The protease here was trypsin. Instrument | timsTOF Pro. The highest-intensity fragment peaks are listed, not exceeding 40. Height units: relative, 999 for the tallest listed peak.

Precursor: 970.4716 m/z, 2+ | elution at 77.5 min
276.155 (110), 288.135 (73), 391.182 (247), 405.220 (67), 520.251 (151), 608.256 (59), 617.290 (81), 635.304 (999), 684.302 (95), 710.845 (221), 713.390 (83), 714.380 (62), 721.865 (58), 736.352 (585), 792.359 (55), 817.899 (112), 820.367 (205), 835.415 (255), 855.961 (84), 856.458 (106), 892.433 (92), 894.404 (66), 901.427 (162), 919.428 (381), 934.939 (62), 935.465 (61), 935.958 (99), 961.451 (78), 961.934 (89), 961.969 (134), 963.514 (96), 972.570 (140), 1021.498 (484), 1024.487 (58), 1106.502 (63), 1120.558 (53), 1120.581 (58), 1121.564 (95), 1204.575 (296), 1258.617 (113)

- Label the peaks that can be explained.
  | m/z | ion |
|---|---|
| 276.155 | y2+ |
| 391.182 | y3+ |
| 635.304 | y5+ |
| 736.352 | y6+ |
| 835.415 | y7+ |
| 1021.498 | y8+ |
| 1120.558 | y9+ |
| 710.845 | y11++ |
| 817.899 | y13++ |
| 934.939 | y15++ |
| 405.220 | b4+ |
| 820.367 | b7+ |
| 919.428 | b8+ |
| 1204.575 | b10+ |
| 617.290 | y5-H2O+ |
| 288.135 | b3-H2O+ |
| 901.427 | b8-H2O+ |
| 961.451 | prec-H2O++ |

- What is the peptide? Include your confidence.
  ASFVDYHVWVTPFDEK
Conf.: 0.99

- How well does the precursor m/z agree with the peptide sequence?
  theoretical_mz=970.4649; error=+6.9 ppm.

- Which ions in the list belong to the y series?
  y2, y3, y5, y6, y7, y8, y9, y11, y13 and y15.